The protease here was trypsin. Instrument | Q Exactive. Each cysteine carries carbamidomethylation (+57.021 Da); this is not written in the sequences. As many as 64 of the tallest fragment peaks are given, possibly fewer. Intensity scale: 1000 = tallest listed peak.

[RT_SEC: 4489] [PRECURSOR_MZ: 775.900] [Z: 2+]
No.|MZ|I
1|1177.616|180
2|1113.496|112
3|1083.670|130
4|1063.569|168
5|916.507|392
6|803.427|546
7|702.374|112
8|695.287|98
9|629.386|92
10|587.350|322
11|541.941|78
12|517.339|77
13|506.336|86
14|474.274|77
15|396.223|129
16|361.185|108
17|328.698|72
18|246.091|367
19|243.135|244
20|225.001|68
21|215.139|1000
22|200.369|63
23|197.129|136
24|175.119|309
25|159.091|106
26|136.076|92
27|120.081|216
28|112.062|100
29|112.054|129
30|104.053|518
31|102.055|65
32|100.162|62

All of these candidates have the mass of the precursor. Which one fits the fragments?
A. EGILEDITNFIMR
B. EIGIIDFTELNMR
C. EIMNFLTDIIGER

C; EIMNFLTDIIGER. Matching the b and y ions to the spectrum gives 1 for A, 2 for B and 10 for C.

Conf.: 0.99
Fragment annotation:
175.119	y1
361.185	y3
474.274	y4
587.350	y5
702.374	y6
803.427	y7
916.507	y8
1063.569	y9
1177.616	y10
243.135	b2
102.055	a1
215.139	a2
246.091	internal-MN
104.053	imm M
120.081	imm F